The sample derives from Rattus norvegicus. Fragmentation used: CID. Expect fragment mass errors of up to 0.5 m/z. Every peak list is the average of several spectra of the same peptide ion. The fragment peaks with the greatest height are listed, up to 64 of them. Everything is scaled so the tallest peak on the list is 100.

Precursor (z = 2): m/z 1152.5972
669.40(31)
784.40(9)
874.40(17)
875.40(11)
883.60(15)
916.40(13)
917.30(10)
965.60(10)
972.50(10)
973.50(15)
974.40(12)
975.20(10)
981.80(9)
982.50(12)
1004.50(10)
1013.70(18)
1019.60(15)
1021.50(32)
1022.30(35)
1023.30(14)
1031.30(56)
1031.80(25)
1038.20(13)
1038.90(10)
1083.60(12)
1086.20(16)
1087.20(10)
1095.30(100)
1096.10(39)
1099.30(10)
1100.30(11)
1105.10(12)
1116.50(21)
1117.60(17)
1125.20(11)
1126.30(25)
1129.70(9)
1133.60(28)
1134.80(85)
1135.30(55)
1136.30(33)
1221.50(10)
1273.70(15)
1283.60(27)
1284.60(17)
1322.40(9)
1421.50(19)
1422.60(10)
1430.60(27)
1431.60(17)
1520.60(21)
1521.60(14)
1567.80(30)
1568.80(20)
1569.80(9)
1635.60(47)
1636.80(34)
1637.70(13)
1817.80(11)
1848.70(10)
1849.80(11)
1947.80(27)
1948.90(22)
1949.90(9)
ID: DNKESYHFLSTVVDNVVLPK - 0.98
Modified residues: none
Chemical formula: C104H162N26O33
Calculated monoisotopic mass: 2303.1798 Da
Share of listed intensity explained: 42%
Bond coverage: 13 of 19
Stretches of unproven order: K3-E4, S5-Y6, L9-S10, N15-V16, L18-K20
Ions assigned: 669.40 y6, 784.40 y7, 982.50 y9, 1083.60 y10, 1283.60 y12, 1430.60 y13, 1567.80 y14, 1817.80 y16, 1038.20 y18++, 1095.30 y19++, 1021.50 b8, 1221.50 b10, 1322.40 b11, 1421.50 b12, 1520.60 b13, 1635.60 b14, 1848.70 b16, 1947.80 b17, 1284.60 y12 M+1, 1422.60 b12 M+1, 1431.60 y13 M+1, 1521.60 b13 M+1, 1568.80 y14 M+1, 1849.80 b16 M+1, 1948.90 b17 M+1